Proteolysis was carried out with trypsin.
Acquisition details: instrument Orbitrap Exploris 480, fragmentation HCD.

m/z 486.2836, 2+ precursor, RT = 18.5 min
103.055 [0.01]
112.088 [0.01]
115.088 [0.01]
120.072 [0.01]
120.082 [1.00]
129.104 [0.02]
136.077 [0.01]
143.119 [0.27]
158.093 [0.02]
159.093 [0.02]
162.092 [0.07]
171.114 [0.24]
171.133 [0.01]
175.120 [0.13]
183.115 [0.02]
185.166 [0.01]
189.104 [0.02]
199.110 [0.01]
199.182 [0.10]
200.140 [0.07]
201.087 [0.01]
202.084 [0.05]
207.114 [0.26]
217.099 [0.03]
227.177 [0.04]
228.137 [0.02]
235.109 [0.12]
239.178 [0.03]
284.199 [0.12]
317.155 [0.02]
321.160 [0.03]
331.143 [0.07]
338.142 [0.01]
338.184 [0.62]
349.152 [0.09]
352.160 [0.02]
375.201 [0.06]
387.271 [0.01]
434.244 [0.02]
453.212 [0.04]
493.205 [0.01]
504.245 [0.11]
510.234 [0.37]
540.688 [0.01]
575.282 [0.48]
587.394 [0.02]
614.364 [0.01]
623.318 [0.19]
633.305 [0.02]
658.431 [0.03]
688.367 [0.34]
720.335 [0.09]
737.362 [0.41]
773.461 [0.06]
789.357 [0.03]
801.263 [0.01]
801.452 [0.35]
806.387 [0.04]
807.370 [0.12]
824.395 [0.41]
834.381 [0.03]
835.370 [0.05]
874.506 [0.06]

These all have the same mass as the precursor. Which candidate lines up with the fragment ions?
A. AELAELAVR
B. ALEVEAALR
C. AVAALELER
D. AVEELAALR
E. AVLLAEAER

AVLLAEAER, labeled E.

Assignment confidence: confident, 99%
Matched peaks: y1 = 175.120 | y3 = 375.201 | y4 = 504.245 | y5 = 575.282 | y6 = 688.367 | y7 = 801.452 | b2 = 171.114 | b3 = 284.199 | y1-NH3 = 158.093 | a2 = 143.119 | imm R-NH3 = 112.088
Another precursor seems to contribute: FSNLGDYR [z=2] - b2 = 235.109 | y2 = 338.184 | b3 = 349.152 | y3 = 453.212 | y4 = 510.234 | y5 = 623.318 | y6 = 737.362 | y7 = 824.395